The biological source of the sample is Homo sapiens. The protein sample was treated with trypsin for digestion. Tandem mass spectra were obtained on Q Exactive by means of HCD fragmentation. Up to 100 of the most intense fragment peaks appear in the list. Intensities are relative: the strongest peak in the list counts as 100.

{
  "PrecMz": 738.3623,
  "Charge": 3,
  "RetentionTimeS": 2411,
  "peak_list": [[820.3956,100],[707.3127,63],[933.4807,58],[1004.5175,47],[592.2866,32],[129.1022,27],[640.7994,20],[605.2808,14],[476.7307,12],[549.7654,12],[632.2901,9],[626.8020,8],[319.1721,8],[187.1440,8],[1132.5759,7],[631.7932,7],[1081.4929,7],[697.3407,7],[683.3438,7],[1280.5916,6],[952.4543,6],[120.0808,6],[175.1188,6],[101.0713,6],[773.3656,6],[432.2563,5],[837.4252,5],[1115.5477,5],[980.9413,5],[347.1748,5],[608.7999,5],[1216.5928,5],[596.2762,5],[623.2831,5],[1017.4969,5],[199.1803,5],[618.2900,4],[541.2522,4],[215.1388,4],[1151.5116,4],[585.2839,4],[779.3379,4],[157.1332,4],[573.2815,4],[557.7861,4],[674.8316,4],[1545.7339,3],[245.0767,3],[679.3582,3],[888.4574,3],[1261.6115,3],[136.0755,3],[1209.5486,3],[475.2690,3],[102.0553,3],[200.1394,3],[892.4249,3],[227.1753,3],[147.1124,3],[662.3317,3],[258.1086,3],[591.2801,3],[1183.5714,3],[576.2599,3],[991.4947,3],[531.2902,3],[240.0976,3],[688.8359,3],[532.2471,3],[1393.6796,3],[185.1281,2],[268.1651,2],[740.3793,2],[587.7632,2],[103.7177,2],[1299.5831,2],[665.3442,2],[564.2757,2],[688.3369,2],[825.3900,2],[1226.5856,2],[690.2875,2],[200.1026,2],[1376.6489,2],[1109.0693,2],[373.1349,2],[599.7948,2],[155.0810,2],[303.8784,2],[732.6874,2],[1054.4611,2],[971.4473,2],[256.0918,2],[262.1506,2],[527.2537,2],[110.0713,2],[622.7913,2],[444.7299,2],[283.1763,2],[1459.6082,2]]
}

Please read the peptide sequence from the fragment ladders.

In neutral form, the 3+ precursor at m/z 738.3623 has a mass of 2212.065 Da.

In the y series, reading runs from the C-terminus and begins at water plus a proton (19.018):
y1 175.1188: +156.1010 = R
y2 262.1506: +87.0318 = S
y3 319.1721: +57.0215 = G
y4 432.2563: +113.0842 = L/I
y5 592.2866: +160.0303 = C(+57.02)
y6 707.3127: +115.0261 = D
y7 820.3956: +113.0829 = L/I
y8 933.4807: +113.0851 = L/I
y9 1004.5175: +71.0368 = A
y10 1132.5759: +128.0584 = Q
y11 1261.6115: +129.0356 = E
y12 1376.6489: +115.0374 = D
Whole peptide (MH+) minus the last y ion: 836.42 = a stretch of undetermined residues

b series, read from the N-terminus, starting from a proton (1.007):
b2 200.1394: +199.1321 = a gap consistent with A + K
b3 347.1748: +147.0354 = M(+15.99)
b4 475.2690: +128.0942 = K
b6 679.3582: +204.0892 = a gap consistent with F + G
b8 837.4252: +158.0670 = a gap consistent with A + S, or G + T
b9 952.4543: +115.0291 = D
b10 1081.4929: +129.0386 = E
b11 1209.5486: +128.0557 = Q
b12 1280.5916: +71.0430 = A
b13 1393.6796: +113.0880 = L/I

What the steps support is [gap 199.1321]M(ox)K[gap 204.0892][gap 158.0670]DEQALLDC(cam)LGSR; they leave the rest open. L stands for leucine or isoleucine, which have the same mass.

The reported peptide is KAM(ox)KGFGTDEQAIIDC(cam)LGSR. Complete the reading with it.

KA accounts for the 199.1321 gap (calc. 199.132).
GF accounts for the 204.0892 gap (calc. 204.090).
GT accounts for the 158.0670 gap (calc. 158.069).
Calculated mass 2212.062 Da; observed 2212.065 Da.

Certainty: confident
Matched peaks: 101.0713 -> immonium Q, 102.0553 -> immonium E, 120.0808 -> immonium F, 157.1332 -> int AI-28, 175.1188 -> y1, 185.1281 -> int AI, 199.1803 -> int II-28, 200.1026 -> int QA, 200.1394 -> b2, 227.1753 -> int II, 240.0976 -> int EQ-18, 245.0767 -> int DE, 258.1086 -> int EQ, 262.1506 -> y2, 283.1763 -> b3-64, 319.1721 -> y3, 347.1748 -> b3, 373.1349 -> int DEQ, 432.2563 -> y4, 475.2690 -> b4, 476.7307 -> b9^2, 532.2471 -> b10-18^2, 541.2522 -> b10^2, 557.7861 -> y10-18^2, 592.2866 -> y5, 596.2762 -> b11-18^2, 605.2808 -> b11^2, 631.7932 -> b12-18^2, 632.2901 -> b12-17^2, 640.7994 -> b12^2, 662.3317 -> b6-17, 679.3582 -> b6, 688.3369 -> b13-18^2, 688.8359 -> b13-18^2 M+1, 690.2875 -> y6-17, 697.3407 -> b13^2, 707.3127 -> y6, 732.6874 -> p-17^3, 820.3956 -> y7, 837.4252 -> b8, 888.4574 -> b9-64, 933.4807 -> y8, 952.4543 -> b9, 1004.5175 -> y9, 1017.4969 -> b10-64, 1081.4929 -> b10, 1115.5477 -> y10-17, 1132.5759 -> y10, 1209.5486 -> b11, 1216.5928 -> b12-64, 1261.6115 -> y11, 1280.5916 -> b12, 1376.6489 -> y12, 1393.6796 -> b13